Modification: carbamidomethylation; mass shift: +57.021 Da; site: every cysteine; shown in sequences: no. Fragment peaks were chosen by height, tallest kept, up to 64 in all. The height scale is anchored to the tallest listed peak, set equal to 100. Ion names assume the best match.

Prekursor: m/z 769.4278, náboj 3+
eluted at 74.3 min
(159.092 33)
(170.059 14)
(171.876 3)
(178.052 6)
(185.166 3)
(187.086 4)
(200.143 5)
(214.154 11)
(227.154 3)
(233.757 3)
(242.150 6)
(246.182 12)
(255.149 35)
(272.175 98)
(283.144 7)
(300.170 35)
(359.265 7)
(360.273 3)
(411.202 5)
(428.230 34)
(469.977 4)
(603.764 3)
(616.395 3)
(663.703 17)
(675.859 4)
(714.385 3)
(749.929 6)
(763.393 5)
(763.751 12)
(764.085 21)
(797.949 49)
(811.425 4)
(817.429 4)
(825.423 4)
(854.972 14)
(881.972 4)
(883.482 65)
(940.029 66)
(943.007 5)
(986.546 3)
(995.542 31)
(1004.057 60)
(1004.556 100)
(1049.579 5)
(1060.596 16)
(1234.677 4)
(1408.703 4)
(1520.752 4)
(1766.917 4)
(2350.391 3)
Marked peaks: [(246.182, "y2 +VK"), (359.265, "y3 +L"), (616.395, "y6 +SAV"), (797.949, "y14++"), (854.972, "y15++ +N"), (883.482, "y16++ +G"), (940.029, "y17++ +L"), (1004.057, "y18++ +Q"), (1060.596, "y19++ +L"), (300.170, "b2 +WL"), (428.230, "b3 +Q"), (995.542, "y18-NH3++"), (411.202, "b3-NH3"), (272.175, "a2"), (763.751, "parent-NH3+++"), (214.154, "internal-LQ-CO"), (242.150, "internal-LQ"), (159.092, "immonium W"), (764.085, "parent-NH3+++ isotope"), (1004.556, "y18++ isotope")]
Top hit: WLQLGNPWEIARPESAVLVK 0.90
Modifications: none
Molecular formula: C108H168N28O28
Error: +1.4 ppm
Share of listed intensity explained: 80%
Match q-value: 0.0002
Protein match: Glycogen phosphorylase (glgP, P73511)
Residues the ladder does not order: P7-E14, S15-V17, V19-K20

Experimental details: The sample material stems from Synechocystis sp. PCC 6803 substr. GT-S. Digestion: trypsin. The spectra were recorded on Q Exactive HF.